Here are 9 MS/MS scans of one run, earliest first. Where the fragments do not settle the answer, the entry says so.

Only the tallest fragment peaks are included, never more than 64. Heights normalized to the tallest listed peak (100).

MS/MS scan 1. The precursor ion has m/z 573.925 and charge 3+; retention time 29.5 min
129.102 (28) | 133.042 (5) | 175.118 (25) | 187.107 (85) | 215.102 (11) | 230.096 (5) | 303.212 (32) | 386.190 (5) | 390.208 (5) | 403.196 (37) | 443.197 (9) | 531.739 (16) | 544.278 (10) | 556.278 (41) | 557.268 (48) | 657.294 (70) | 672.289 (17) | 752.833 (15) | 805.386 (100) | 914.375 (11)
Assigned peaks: 805.386 y7; 403.196 y7(2+); 531.739 y9(2+); 752.833 y13(2+); 215.102 b2; 657.294 b6; 914.375 b8; 129.102 y1-18; 187.107 a2; 443.197 GRND internal; 133.042 imm(C(cam))
First choice: DVGRNDPC[Carbamidomethyl]PC[Carbamidomethyl]GSEKK as its M+1 isotope
Confidence in the match: 0.60
Could also be: anything else (0.40)

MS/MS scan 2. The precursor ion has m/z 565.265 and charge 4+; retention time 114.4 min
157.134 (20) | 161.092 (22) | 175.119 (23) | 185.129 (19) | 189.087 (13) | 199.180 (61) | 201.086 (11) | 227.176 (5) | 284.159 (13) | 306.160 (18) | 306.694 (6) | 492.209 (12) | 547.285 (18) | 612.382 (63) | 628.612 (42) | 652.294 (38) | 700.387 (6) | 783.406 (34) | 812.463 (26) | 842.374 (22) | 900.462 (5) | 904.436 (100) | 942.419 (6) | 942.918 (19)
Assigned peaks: 175.119 y1; 306.160 y2; 492.209 y7(2+); 842.374 y14(2+); 942.419 y16(2+); 628.612 y16(3+); 652.294 y17(3+); 189.087 b2; 284.159 b3-18; 161.092 a2; 942.918 y16(2+) isotope
First choice: STLAAEGSDKVVDEC[Carbamidomethyl]MKEMR as its M+2 isotope
Confidence in the match: 0.90
Could also be: none close
Mods: carbamidomethylation on C15; Backbone bonds with an ion: 7 of 19; Residues whose order the peaks leave open: S1-T2, A5-E6, G7-D13, E14-E18

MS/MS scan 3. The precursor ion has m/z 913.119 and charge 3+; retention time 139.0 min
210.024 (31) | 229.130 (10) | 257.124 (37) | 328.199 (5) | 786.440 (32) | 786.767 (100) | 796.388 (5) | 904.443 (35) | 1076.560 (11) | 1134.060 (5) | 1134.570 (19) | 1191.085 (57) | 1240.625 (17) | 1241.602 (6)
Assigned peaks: 1076.560 y19(2+); 1134.060 y20(2+); 1191.085 y21(2+); 1240.625 y22(2+); 257.124 b4; 229.130 a4; 1134.570 y20(2+) isotope
First choice: GGAAVNDANAEESRQALDKYTVDLTK as its M+1 isotope
Confidence in the match: 0.60
Could also be: anything else (0.40)

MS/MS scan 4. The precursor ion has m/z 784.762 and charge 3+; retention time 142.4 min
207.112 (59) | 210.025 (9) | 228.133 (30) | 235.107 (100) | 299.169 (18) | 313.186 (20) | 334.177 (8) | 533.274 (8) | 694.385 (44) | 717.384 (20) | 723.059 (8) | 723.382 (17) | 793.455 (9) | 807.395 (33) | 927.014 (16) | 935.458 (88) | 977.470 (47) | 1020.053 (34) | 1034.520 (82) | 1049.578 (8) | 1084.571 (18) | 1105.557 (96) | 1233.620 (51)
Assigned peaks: 694.385 y6; 793.455 y7; 1049.578 y10; 927.014 y17(2+); 1020.053 y19(2+); 313.186 b3
First choice: AIQADGFKTLKEGQAVTFVATR as its M+1 isotope
Confidence in the match: 0.60
Could also be: anything else (0.40)

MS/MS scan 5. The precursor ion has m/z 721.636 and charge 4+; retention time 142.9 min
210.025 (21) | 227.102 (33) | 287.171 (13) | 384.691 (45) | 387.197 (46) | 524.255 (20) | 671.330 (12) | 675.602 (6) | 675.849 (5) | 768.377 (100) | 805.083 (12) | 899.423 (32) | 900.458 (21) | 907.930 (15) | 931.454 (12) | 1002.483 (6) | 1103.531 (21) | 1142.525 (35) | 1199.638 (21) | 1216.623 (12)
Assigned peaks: 387.197 y3; 524.255 y4; 671.330 y5; 768.377 y6; 384.691 y6(2+); 227.102 EP internal; 287.171 TGK internal
First choice: AITGKPIKFIGMGEKTEALEPFHPDR as its M+1 isotope
Confidence in the match: 0.60
Could also be: anything else (0.40)

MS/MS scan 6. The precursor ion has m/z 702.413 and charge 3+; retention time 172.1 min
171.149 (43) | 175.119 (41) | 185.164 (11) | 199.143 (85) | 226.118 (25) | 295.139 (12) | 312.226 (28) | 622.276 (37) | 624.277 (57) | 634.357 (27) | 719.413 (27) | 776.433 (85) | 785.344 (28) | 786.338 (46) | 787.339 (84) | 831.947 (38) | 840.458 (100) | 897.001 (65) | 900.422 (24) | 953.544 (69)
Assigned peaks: 175.119 y1; 634.357 y11(2+); 719.413 y13(2+); 776.433 y14(2+); 840.458 y15(2+); 897.001 y16(2+); 953.544 y17(2+); 199.143 b2; 312.226 b3; 831.947 y15-17(2+); 171.149 a2
First choice: VVLLQNGLGVEEQLRPALR as its M+1 isotope
Confidence in the match: 0.90
Could also be: none close
Mods: none; Backbone bonds with an ion: 7 of 18; Residues whose order the peaks leave open: G7-L8, G9-L18

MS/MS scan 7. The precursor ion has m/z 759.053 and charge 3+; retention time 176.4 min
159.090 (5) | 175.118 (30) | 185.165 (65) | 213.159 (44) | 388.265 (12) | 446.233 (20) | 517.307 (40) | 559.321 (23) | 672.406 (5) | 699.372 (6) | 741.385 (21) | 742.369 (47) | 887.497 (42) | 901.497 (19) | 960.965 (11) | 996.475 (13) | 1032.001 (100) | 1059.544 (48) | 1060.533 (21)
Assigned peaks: 175.118 y1; 446.233 y4; 559.321 y5; 672.406 y6; 887.497 y9; 1059.544 y11; 960.965 y17(2+); 996.475 y18(2+); 1032.001 y19(2+); 213.159 b2; 901.497 b8; 185.165 a2; 159.090 imm(W)
First choice: VLAAFRQDWEGN[Deamidated]GGTLLAAER
Confidence in the match: 0.70
Could also be: VLAAFRQDWEGN[Deamidated]GGTIIAAER (0.25)
I/L variants: identical fragment masses.

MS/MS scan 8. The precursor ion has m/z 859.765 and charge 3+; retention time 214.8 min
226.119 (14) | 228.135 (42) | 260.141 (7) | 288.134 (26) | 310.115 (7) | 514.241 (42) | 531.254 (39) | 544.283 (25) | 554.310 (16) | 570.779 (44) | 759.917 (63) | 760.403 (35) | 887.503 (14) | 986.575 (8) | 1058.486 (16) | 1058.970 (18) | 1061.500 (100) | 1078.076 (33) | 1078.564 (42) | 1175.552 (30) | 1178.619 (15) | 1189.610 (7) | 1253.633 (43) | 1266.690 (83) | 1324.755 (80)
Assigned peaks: 544.283 y5; 1061.500 y10; 531.254 y10(2+); 1175.552 y11; 288.134 b2; 260.141 a2
First choice: TWLNSSSIGIEIVNPGFTDTPNGR as its M+2 isotope
Confidence in the match: 0.45
Could also be: TWLNSSSIGIEIVNPGFDTTPNGR as its M+2 isotope (0.15); anything else (0.40)
The fragments do not clearly separate these candidates.

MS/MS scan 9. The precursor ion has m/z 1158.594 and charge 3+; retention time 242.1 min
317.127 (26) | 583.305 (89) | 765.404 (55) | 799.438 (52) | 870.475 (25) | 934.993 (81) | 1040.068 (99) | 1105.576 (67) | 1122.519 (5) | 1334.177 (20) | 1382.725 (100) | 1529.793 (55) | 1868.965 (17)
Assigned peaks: 799.438 y7; 870.475 y8; 1529.793 y14; 765.404 y14(2+); 1868.965 y17; 934.993 y17(2+); 1040.068 y19(2+); 1105.576 y20(2+); 317.127 b3
First choice: MNAFTQIDELVMPLPLEPQGYTIAPSKQSPR as its M+2 isotope
Confidence in the match: 0.60
Could also be: anything else (0.40)

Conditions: organism=Pseudomonas putida KT2440. Sample details: strain: PaW85 (KT2440 isogenic); material: whole cells; genotype: truA deletion; medium: M9 glucose + casamino acids; time: mid-log phase. Cleavage enzyme: trypsin. The data come from LTQ Orbitrap XL.